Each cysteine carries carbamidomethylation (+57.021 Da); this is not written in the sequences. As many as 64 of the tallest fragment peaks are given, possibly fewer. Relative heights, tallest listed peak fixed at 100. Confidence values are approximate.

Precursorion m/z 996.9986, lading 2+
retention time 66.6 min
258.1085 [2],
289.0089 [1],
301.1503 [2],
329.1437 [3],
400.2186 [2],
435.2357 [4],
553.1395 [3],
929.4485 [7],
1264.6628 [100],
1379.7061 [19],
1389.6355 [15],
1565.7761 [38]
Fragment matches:
1264.6628 → y11
1565.7761 → y13
1379.7061 → y12
435.2357 → y3
329.1437 → b4
258.1085 → b3
301.1503 → a4
Likeliest peptide: AEGAVWDPASGQYILPYR, high
Elemental formula: C92H133N23O27 | Monoisotopic mass: 1991.9741 Da | Mass error: +4.3 ppm | Explained intensity: 86% | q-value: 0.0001 | Measured neutral mass: 1991.983 Da | Stretches of unproven order: A1-G3, P8-L15, P16-R18

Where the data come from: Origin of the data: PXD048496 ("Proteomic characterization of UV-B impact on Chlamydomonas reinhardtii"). Species sampled: Chlamydomonas reinhardtii. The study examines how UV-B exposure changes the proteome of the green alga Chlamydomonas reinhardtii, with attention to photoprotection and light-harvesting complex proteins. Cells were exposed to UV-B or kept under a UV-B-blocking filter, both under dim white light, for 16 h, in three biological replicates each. Sample conditions: material: cells, membrane-enriched pellet; treatment: control (UV-B blocked); time: 16 h; medium: High Salt Medium. Digestion of the proteins employed trypsin. Mass spectrometer used: Q Exactive HF.